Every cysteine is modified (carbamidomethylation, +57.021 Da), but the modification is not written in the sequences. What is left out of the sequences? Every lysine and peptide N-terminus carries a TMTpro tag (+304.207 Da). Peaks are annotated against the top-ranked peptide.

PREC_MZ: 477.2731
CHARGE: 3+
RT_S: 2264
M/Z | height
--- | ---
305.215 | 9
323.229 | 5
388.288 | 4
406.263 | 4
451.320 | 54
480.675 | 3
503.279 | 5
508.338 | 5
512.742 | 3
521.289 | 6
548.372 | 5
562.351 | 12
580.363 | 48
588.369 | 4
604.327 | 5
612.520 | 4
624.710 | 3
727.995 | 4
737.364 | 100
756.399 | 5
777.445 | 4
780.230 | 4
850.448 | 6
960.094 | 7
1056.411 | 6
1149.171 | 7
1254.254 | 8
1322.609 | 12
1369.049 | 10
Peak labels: 451.320 y1 +K; 580.363 y2 +E; 521.289 b2 +ES; 737.364 b4 +TD; 850.448 b5 +I; 562.351 y2-H2O; 503.279 b2-H2O; 604.327 b3-H2O; 406.263 a1; 305.215 intact tag
Interpretation: ESTDIEK (confidence 0.95)
Modifications: only the fixed ones | Formula: C49[13C]14H106N10[15N]4O22 | Calculated mass: 1428.7957 Da | Error: +1.2 ppm | Explained intensity: 71% | Backbone bonds with an ion: 4 of 6 | Taxon: Homo sapiens | Residues the ladder does not order: E1-S2, T3-D4

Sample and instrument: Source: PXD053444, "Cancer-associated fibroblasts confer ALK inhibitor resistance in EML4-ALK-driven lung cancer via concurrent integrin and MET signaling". The biological source of the sample is Homo sapiens. Sample details: run type: fraction series; extract: whole proteome (no phospho-enrichment); tmt channels: vehicle (DMSO) or ALK inhibitor (AL1), monoculture or coculture with fibroblasts, 4 replicates each; fraction: 06. Cleaved with trypsin. The instrument in this experiment was Q Exactive.